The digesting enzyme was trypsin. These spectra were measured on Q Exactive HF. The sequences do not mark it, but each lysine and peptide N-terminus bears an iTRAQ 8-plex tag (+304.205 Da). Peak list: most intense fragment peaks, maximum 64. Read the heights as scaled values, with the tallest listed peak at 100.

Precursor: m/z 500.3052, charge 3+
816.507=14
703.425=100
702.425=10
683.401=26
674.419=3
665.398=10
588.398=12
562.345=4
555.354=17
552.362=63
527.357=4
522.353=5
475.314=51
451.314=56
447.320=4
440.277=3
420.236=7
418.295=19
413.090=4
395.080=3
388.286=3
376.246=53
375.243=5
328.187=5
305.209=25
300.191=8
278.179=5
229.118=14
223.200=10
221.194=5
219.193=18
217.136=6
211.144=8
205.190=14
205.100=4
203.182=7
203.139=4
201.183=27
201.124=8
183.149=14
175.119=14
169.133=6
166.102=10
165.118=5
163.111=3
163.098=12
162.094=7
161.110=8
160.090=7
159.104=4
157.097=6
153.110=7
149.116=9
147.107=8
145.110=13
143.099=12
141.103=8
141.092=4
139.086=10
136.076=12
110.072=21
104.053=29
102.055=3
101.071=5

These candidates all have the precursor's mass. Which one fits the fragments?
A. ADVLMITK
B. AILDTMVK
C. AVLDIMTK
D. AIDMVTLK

Answer: C
The matched b and y ions number 5 for A, 3 for B, 8 for C and 3 for D.

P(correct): 90%
Assigned peaks: 104.05 is imm(M), 201.12 is int LD-CO, 229.12 is int LD, 305.21 is cleaved tag, 328.19 is int VLD, 376.25 is b1, 447.32 is a2, 451.31 is y1, 475.31 is b2, 552.36 is y2, 588.40 is b3, 665.40 is y3-H2O, 683.40 is y3, 703.43 is b4, 816.51 is b5